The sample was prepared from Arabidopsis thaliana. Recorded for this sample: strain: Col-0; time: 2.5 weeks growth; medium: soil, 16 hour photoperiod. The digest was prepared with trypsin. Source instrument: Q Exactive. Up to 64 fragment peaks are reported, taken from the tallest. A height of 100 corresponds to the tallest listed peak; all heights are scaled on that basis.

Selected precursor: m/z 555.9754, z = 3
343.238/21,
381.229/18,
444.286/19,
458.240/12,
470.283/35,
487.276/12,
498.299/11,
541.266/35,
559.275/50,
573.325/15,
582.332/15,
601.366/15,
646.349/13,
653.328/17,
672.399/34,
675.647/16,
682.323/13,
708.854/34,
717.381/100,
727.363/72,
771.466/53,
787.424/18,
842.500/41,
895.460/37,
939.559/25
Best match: KEEATPAPAVVETPVK (confident, 99%)
Modifications: none
Formula: C74H124N18O25
Calculated monoisotopic mass: 1664.8985 Da
Mass error: +3.5 ppm
Intensity explained: 60%
Backbone bonds with an ion: 8 of 15
Measured neutral mass: 1664.904 Da
Fragment assignments: y3 at 343.238; y4 at 444.286; y9++ at 470.283; b5-H2O at 541.266; b5 at 559.275; y5 at 573.325; y6 at 672.399; b7 at 727.363; y7 at 771.466; y8 at 842.500; b9 at 895.460; y9 at 939.559